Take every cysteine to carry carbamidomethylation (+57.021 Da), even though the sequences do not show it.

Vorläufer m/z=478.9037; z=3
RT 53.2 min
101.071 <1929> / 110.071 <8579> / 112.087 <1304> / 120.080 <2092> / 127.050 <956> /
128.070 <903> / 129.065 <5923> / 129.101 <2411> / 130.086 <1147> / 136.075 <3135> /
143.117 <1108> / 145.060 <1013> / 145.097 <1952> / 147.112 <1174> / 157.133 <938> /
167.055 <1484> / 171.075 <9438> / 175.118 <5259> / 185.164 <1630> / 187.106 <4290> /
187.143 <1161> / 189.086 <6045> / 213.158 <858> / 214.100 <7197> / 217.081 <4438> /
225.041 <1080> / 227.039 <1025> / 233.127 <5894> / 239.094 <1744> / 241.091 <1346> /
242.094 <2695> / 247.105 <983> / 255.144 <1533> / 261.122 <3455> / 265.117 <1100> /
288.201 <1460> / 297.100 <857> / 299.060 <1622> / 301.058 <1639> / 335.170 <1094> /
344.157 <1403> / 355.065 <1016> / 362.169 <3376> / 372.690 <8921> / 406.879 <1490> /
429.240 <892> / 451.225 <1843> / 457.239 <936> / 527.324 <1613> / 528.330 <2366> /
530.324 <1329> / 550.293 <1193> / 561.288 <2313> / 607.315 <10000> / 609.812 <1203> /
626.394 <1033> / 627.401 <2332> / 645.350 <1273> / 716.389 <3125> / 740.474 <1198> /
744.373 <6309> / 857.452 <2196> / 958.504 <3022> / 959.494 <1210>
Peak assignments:
607.315 → y5
372.690 → y6++
110.071 → H immonium
744.373 → y6
189.086 → a2
233.127 → int PY-CO
175.118 → y1
217.081 → b2
261.122 → int PY
362.169 → int PYT
136.075 → Y immonium
958.504 → y8
561.288 → y9++
857.452 → y7
120.080 → F immonium
451.225 → y3
406.879 → y10+++
344.157 → int PYT-H2O
112.087 → R-NH3 immonium
609.812 → y10++
550.293 → y4
265.117 → int YT
247.105 → int YT-H2O
Putative IDs: {"TDPYTLHGVFER": "confident"}
Error: -3.2 ppm
Explained intensity: 52%
Cleavages seen: 9 of 11
Protein: YciI-like protein (NITMOv2_0817, A0A0K2G9H3)
Position in protein: 67-78
Species: Nitrospira moscoviensis

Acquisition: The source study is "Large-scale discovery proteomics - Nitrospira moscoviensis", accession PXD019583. The sample is from Nitrospira moscoviensis. The protease used was trypsin. Data were collected on Q Exactive.